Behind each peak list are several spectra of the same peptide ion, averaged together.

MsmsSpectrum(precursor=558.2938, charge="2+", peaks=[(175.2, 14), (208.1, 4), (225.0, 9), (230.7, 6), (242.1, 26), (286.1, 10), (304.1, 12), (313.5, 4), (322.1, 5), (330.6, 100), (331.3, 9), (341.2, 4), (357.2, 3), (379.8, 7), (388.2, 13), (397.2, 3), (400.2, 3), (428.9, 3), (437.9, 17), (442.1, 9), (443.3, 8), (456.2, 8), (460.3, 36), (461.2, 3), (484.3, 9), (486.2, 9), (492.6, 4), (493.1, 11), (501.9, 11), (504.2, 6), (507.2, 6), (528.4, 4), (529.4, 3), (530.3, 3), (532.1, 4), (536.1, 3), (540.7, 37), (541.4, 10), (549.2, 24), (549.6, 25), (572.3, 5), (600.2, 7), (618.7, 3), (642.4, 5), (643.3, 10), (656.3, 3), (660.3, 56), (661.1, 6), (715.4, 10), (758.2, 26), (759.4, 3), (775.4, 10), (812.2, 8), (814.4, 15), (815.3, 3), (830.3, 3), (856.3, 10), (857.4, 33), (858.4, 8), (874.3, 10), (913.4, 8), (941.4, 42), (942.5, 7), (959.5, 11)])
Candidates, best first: {"LQVDAERER": "99%"}
Formula: C45H78N16O17; Calculated monoisotopic mass: 1114.5731 Da; Cleavages seen: 7 of 8
Peak identities: 175.2 = y1, 225.0 = b2-NH3, 242.1 = b2, 286.1 = y2-H2O or y4-H2O++, 304.1 = y2, 330.6 = y5++, 341.2 = b3, 388.2 = y6++, 437.9 = y7++, 456.2 = b4, 460.3 = y3, 461.2 = y3 M+1, 501.9 = y8++, 549.2 = prec-H2O++, 572.3 = y4-NH3, 643.3 = y5-NH3, 656.3 = b6, 660.3 = y5, 775.4 = y6, 856.3 = y7-H2O, 857.4 = y7-NH3, 858.4 = y7-NH3 M+1, 874.3 = y7, 913.4 = a8, 941.4 = b8, 942.5 = b8 M+1

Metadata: Organism: Escherichia coli. The technique used to fragment the peptides was CID. Fragment m/z values are accurate only to about 0.5.